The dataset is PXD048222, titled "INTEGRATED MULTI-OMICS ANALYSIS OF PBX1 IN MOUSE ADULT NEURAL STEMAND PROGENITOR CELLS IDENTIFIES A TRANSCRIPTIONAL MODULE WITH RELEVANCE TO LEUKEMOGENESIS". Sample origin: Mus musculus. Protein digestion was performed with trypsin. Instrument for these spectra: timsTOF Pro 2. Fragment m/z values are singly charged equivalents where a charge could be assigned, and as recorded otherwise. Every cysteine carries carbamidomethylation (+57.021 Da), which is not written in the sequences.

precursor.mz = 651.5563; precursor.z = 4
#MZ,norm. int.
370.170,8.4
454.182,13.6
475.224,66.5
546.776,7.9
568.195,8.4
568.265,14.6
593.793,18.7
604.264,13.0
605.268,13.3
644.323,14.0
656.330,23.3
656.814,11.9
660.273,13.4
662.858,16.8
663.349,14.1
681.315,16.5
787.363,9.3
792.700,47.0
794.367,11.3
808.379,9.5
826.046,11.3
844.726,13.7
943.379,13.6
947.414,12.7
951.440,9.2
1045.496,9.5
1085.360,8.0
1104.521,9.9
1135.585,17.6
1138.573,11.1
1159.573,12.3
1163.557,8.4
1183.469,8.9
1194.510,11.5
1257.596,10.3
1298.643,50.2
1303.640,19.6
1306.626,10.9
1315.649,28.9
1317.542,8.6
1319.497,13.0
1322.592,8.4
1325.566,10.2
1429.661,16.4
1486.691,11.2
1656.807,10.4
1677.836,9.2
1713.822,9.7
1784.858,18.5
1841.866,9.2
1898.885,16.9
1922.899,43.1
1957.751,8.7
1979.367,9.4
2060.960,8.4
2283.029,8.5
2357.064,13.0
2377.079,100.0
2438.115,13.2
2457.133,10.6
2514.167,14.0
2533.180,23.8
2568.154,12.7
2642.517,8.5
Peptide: AGVGMAGHPGLSQHLQDGAGGTEGEGGR (confidence 90%)
Modifications: none
Theoretical neutral mass: 2602.1943 Da
Mass error: +0.7 ppm
Intensity explained: 31%
Bonds covered: 11 of 27
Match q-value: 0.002
Species: Mus musculus
Neutral mass: 2602.196 Da
Order not fixed by the main ion series: G2-V3, G4-H8, P9-Q13, H14-D17, G24-R28
Ion assignments: y5 = 475.224 | y25³⁺ = 792.700 | y20 = 1922.899 | b19 = 1784.858 | b21 = 1898.885 | b8 = 681.315 | y27-H2O = 2514.167 | y27³⁺ = 844.726 | y6 = 604.264 | y11 = 947.414 | y26-H2O = 2457.133 | b17 = 1656.807 | y27-H2O²⁺ = 1257.596 | b18 = 1713.822 | b20 = 1841.866 | b13 = 1163.557